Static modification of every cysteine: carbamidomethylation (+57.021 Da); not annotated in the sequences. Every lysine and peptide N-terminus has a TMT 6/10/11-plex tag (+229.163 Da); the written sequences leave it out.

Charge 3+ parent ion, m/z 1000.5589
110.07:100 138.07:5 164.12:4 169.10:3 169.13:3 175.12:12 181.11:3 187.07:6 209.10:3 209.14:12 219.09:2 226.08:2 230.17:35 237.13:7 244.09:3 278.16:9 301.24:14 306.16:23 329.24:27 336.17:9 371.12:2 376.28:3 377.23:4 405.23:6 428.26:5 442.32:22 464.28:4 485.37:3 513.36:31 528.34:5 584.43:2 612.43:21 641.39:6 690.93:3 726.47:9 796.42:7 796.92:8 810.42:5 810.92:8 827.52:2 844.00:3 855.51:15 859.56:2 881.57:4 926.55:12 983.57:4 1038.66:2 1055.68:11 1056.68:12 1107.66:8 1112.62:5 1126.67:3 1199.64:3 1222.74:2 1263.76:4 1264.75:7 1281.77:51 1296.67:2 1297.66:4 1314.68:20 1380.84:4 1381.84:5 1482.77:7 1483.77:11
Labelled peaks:
| m/z | ion |
|---|---|
| 110.07 | imm H |
| 169.10 | internal-PA |
| 175.12 | y1 |
| 181.11 | internal-AH-CO |
| 187.07 | internal-GE |
| 209.10 | internal-AH |
| 209.14 | internal-HV-CO |
| 226.08 | internal-NE-H2O |
| 230.17 | whole tag |
| 237.13 | internal-HV |
| 244.09 | internal-NE |
| 301.24 | a1 |
| 306.16 | internal-PAH |
| 329.24 | b1 |
| 405.23 | internal-PAHV |
| 442.32 | b2 |
| 485.37 | a3 |
| 513.36 | b3 |
| 528.34 | y7++ |
| 584.43 | a4 |
| 612.43 | b4 |
| 641.39 | y9++ |
| 690.93 | y10++ |
| 726.47 | b5 |
| 810.42 | b14++ |
| 810.92 | b14++ isotope |
| 827.52 | a6 |
| 855.51 | b6 |
| 859.56 | y5 |
| 881.57 | internal-PVLVKD |
| 926.55 | b7 |
| 983.57 | b8 |
| 1038.66 | y7-NH3 |
| 1055.68 | y7 |
| 1056.68 | y7 isotope |
| 1112.62 | b9 |
| 1199.64 | b10 |
| 1263.76 | y9-H2O |
| 1264.75 | y9-NH3 |
| 1281.77 | y9 |
| 1296.67 | b11-H2O |
| 1297.66 | b11-NH3 |
| 1314.68 | b11 |
| 1380.84 | y10 |
| 1381.84 | y10 isotope |
| 1482.77 | b13 |
| 1483.77 | b13 isotope |
Peptide: VLAVNEAGESDPAHVPEPVLVKDR (0.99)
Modifications: only the fixed ones
Chemical formula: C127[13C]8H221N33[15N]2O41
Monoisotopic mass: 2998.6493 Da
Matched intensity: 87%
Bonds covered: 17 of 23
Protein match: Titin (Ttn, A2ASS6)
Taxon: Mus musculus
Neutral mass: 2998.655 Da

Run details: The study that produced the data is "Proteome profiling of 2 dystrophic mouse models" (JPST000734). The analysed material came from Mus musculus. Sample conditions: strain: C57BL/6 background; material: tibialis anterior muscle; health: mixed: healthy and Duchenne muscular dystrophy models; time: 80 weeks of age; multiplexed genotypes: wild type, mdx, mdx52 (3 mice each); fraction: IEF fraction 49. Proteolysis: trypsin. How were the spectra acquired? On Q Exactive, using HCD.